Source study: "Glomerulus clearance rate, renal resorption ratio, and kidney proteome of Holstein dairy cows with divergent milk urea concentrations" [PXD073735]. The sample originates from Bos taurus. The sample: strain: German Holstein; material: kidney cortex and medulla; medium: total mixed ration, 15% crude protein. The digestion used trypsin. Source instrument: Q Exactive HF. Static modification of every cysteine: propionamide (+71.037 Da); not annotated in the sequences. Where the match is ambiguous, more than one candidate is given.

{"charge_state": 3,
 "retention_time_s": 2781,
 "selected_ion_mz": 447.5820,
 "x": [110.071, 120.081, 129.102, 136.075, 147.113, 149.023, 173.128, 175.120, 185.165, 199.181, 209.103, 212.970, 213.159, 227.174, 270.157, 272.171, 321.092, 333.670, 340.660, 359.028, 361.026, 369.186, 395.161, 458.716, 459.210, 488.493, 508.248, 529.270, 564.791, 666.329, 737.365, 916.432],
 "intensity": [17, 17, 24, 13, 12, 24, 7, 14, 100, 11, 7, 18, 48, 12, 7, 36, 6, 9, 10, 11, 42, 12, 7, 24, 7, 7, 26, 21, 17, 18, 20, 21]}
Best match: unknown
Measured neutral mass: 1339.724 Da